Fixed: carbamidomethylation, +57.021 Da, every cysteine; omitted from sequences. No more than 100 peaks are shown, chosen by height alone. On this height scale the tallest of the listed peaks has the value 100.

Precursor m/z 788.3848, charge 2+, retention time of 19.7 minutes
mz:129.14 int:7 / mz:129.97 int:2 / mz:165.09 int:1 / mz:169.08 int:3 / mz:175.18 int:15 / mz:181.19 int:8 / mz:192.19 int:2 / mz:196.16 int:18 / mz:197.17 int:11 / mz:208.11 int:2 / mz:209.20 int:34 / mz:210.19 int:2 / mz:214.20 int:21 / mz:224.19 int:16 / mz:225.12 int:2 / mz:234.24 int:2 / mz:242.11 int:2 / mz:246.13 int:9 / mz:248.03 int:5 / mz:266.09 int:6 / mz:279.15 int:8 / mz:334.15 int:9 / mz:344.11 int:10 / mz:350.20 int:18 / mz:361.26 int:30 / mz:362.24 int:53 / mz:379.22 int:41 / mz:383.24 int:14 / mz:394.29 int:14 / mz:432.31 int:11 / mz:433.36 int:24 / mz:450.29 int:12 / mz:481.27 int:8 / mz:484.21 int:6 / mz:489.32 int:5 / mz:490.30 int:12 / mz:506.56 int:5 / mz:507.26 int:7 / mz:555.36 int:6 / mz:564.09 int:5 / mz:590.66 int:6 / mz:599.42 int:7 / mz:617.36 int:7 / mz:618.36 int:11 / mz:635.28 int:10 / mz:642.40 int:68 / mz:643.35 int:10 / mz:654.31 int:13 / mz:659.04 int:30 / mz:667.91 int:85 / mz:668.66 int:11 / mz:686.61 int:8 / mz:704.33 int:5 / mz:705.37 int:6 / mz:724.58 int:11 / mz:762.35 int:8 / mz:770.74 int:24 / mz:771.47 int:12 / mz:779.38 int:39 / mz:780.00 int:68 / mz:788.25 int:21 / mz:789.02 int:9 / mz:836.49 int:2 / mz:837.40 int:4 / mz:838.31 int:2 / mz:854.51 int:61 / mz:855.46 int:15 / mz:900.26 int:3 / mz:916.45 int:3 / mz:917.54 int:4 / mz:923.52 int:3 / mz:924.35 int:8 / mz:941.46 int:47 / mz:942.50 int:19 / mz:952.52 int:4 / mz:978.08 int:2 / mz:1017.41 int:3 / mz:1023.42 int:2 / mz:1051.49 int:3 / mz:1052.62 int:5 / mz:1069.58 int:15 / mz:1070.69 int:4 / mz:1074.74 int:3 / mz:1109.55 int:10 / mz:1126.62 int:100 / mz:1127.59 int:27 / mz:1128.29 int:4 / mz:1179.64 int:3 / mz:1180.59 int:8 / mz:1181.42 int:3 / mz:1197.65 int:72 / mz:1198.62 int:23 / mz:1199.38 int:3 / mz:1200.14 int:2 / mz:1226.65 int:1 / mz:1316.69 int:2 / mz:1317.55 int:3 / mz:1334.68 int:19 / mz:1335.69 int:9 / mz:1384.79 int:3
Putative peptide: QIHAGQSPDSATHAR
Match confidence: 99%
Modifications: none | Molecular formula: C64H102N24O23 | Calculated monoisotopic mass: 1574.7550 Da | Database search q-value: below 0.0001 | Species: Mycolicibacterium smegmatis
Marked peaks: 175.18 = y1 | 214.20 = a2 | 224.19 = b2-H2O | 246.13 = y2 | 361.26 = b3-H2O | 362.24 = b3-NH3 | 379.22 = b3 or y7(2+) | 383.24 = y3 | 432.31 = b4-H2O | 433.36 = b4-NH3 | 450.29 = b4 | 484.21 = y4 | 489.32 = b5-H2O | 490.30 = b5-NH3 | 507.26 = b5 | 555.36 = y5 | 599.42 = y12(2+) | 617.36 = b6-H2O | 618.36 = b6-NH3 | 635.28 = b6 | 642.40 = y6 | 643.35 = y6 13C | 659.04 = y13-H2O(2+) | 667.91 = y13(2+) | 704.33 = b7-H2O | 705.37 = b7-NH3 | 724.58 = y14(2+) | 779.38 = prec-H2O(2+) | 836.49 = y8-H2O | 837.40 = y8-NH3 | 838.31 = y8-NH3 13C | 854.51 = y8 | 855.46 = y8 13C | 916.45 = b9-H2O | 917.54 = b9-NH3 | 923.52 = y9-H2O | 941.46 = y9 | 942.50 = y9 13C | 1051.49 = y10-H2O | 1052.62 = y10-NH3 | 1069.58 = y10 | 1070.69 = y10 13C | 1109.55 = y11-NH3 | 1126.62 = y11 | 1127.59 = y11 13C | 1179.64 = y12-H2O | 1180.59 = y12-NH3 | 1181.42 = y12-NH3 13C | 1197.65 = y12 | 1198.62 = y12 13C | 1316.69 = y13-H2O | 1334.68 = y13 | 1335.69 = y13 13C | 1384.79 = b14-NH3

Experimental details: Organism of origin: Mycolicibacterium smegmatis. The sample: material: whole cells; medium: Middlebrook 7H9; time: mid-exponential phase (OD600 0.8); genotype: wild type. Enzyme used for proteolysis: trypsin. The experiment used Orbitrap Fusion as its mass spectrometer. The fragment scans are low resolution (about ±0.5 m/z).